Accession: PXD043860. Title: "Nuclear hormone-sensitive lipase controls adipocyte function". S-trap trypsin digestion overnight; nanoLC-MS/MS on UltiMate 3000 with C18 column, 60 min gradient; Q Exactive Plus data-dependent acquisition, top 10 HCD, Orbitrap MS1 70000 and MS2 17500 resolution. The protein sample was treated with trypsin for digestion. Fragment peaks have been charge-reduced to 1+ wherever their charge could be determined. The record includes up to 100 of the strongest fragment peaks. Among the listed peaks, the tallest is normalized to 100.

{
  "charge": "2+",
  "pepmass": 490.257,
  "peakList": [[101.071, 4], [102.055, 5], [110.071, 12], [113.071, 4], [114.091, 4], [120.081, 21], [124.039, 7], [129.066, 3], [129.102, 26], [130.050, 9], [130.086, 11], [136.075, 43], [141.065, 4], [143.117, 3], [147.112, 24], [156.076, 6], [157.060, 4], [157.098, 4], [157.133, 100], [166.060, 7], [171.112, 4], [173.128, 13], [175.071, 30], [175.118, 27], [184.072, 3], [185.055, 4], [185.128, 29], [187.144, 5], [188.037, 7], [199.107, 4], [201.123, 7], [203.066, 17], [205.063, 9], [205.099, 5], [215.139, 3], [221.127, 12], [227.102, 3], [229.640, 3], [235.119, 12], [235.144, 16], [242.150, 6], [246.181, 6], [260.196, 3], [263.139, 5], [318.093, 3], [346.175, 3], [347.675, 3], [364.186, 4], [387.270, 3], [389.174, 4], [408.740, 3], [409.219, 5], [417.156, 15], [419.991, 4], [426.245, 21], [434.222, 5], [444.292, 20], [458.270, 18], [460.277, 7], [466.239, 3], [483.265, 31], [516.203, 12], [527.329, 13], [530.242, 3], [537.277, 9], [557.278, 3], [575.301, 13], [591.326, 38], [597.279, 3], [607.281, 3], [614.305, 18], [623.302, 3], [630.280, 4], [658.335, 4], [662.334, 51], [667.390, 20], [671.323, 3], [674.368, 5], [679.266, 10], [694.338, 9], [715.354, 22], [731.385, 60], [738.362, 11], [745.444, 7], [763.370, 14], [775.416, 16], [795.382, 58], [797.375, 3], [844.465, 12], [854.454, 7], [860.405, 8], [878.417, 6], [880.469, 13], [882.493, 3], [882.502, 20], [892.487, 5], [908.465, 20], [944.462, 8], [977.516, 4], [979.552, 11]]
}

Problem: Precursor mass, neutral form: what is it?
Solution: From (m/z − 1.00728) × 2 we get 978.499 Da.

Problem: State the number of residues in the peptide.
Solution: The peptide is 9 residues long.

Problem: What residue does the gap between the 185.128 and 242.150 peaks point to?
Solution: Gap: 57.022 | Match: glycine (G) | Residue mass: 57.021

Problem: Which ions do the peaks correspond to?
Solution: 175.118 [y1] | 387.270 [y3] | 444.292 [y4] | 591.326 [y5] | 738.362 [y6] | 795.382 [y7] | 908.465 [y8] | 185.128 [b2] | 242.150 [b3] | 527.329 [y5-64] | 731.385 [y7-64] | 844.465 [y8-64] | 157.133 [a2]

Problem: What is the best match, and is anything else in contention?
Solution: {"ALGM[+15.9949]M[+15.9949]GLVR": 0.99}

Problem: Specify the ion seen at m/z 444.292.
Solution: m/z: 444.292 | Ion: y4 | Description: the last 4 residues (GLVR), charge 1+